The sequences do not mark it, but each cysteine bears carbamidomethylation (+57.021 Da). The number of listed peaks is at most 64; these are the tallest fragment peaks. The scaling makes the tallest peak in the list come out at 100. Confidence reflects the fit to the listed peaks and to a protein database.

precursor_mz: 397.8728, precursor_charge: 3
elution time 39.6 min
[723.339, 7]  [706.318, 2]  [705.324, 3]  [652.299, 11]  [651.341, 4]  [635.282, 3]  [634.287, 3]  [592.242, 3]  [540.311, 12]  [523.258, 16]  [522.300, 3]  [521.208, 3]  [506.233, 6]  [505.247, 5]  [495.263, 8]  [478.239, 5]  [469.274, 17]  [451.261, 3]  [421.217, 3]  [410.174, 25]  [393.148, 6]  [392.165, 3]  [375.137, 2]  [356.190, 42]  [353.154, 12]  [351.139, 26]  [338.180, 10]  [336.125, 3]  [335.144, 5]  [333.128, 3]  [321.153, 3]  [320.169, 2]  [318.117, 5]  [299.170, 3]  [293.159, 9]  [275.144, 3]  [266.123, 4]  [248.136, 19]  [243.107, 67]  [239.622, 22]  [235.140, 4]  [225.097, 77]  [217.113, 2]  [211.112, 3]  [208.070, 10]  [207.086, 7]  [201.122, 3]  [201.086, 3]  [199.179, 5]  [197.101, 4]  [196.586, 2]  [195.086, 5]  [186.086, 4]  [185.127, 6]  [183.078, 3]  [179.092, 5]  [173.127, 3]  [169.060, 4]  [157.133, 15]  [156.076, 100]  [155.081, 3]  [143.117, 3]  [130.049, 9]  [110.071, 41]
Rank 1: SHQGLEALLSH
Chance of being right: 99%
Other possibilities: none close
Modifications: none | Calculated monoisotopic mass: 1190.6044 Da | Precursor mass error: -6.5 ppm | Share of listed intensity explained: 77% | Precursor neutral mass: 1190.597 Da | Residues the ladder does not order: S1-H2
Peak annotations:
mz,ion
156.076,y1
225.097,b2
243.107,y2
356.190,y3
110.071,imm(H)
410.174,b4
469.274,y4
523.258,b5
157.133,int(AL-CO)
540.311,y5
353.154,b3
652.299,b6
338.180,y3-H2O
495.263,a5
723.339,b7
207.086,b2-H2O
506.233,b5-NH3
393.148,b4-NH3
185.127,int(AL)
335.144,b3-H2O
505.247,b5-H2O
266.123,int(HQ)
186.086,int(QG)
651.341,y6-H2O
197.101,a2
235.140,y4^2
201.086,int(EA)
201.122,int(LS)
299.170,int(QGL)
392.165,b4-H2O
451.261,y4-H2O
705.324,b7-H2O
634.287,b6-H2O
522.300,y5-H2O
173.127,int(LS-CO)
336.125,b3-NH3
196.586,b4-H2O^2

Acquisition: The sample comes from Homo sapiens. Fragmentation was carried out by HCD.